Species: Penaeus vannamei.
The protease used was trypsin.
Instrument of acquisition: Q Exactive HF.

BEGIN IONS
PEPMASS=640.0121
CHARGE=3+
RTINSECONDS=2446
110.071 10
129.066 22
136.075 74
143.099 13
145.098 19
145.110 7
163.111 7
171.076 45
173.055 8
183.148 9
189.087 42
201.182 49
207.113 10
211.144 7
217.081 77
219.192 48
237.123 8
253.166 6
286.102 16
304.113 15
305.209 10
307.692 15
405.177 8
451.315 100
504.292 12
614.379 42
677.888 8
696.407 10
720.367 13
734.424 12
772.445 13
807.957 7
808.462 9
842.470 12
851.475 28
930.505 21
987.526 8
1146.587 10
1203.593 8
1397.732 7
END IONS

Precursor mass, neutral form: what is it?
Result 1917.014 Da; calc: (m/z − 1.00728) × 3.

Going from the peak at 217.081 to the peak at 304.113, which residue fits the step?
They sit 87.032 apart, and that matches serine (S) (residue mass 87.032).

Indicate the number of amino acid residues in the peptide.
A total of 14 residues.

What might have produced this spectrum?
TDSFLRPLTDGTYK[iTRAQ8plex]
Est. probability: 0.99

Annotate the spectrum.
451.32 is y1 | 614.38 is y2 | 307.69 is y2++ | 772.45 is y4 | 677.89 is y9++ | 734.42 is y10++ | 807.96 is y11++ | 851.48 is y12++ | 217.08 is b2 | 304.11 is b3 | 720.37 is b6 | 930.51 is b8 | 1146.59 is b10 | 1203.59 is b11 | 842.47 is y12-H2O++ | 286.10 is b3-H2O | 189.09 is a2 | 173.06 is internal DG | 183.15 is internal PL-CO | 211.14 is internal PL | 504.29 is internal SFLR | 136.08 is immonium Y | 305.21 is intact tag | 808.46 is y11++ M+1

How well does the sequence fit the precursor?
The calculated m/z is 640.0123, so the error is -0.3 ppm.

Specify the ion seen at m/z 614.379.
Peak at m/z 614.379, assigned y2: the last 2 residues (YK), charge 1+.

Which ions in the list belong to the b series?
b2, b3, b6, b8, b10 and b11.

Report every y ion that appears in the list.
y1, y2, y4, y9, y10, y11 and y12.